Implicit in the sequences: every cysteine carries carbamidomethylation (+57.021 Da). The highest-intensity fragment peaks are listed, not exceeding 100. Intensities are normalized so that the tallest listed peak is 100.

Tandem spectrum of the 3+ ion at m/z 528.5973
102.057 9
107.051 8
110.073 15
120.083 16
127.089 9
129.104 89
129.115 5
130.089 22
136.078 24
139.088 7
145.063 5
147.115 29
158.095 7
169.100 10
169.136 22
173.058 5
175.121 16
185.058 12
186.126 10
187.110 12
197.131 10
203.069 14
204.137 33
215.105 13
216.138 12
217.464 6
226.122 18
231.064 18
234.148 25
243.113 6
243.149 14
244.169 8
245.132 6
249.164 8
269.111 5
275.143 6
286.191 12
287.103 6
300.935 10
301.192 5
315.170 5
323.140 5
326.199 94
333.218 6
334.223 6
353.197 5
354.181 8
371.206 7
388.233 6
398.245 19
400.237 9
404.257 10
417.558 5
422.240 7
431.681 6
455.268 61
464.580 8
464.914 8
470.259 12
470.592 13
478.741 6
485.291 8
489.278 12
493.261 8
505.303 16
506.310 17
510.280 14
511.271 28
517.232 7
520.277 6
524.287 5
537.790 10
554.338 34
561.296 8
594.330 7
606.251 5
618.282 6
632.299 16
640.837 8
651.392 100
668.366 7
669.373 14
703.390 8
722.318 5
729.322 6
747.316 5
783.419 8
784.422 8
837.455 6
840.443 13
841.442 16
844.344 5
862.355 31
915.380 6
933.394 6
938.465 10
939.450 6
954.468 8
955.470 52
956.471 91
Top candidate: DDSKATEDAPVGPGPK
Est. probability: 99%
Mods: none
Monoisotopic mass: 1582.7475 Da
Error: +14.2 ppm
Bonds covered: 12 of 15
Organism: Carnobacterium maltaromaticum
Observed mass: 1582.770 Da
Order not shown by the fragments: S3-A5
Peak identities: [(102.057, "imm. E"), (129.104, "y1-H2O"), (130.089, "y1-NH3"), (147.115, "y1"), (203.069, "a2"), (231.064, "b2"), (244.169, "y2"), (301.192, "y3"), (326.199, "y7 2+"), (398.245, "y4"), (431.681, "b8 2+"), (455.268, "y5"), (517.232, "b5"), (554.338, "y6"), (618.282, "b6"), (651.392, "y7"), (729.322, "b7-H2O"), (837.455, "y9"), (844.344, "b8-H2O"), (862.355, "b8"), (915.380, "b9-H2O"), (933.394, "b9")]

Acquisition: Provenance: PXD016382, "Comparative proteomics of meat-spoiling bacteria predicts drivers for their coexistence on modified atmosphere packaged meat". Sample details: material: bacterial cells; medium: meat simulation medium; time: exponential growth phase. Enzyme: trypsin. Acquisition details: instrument Q Exactive HF-X, fragmentation HCD.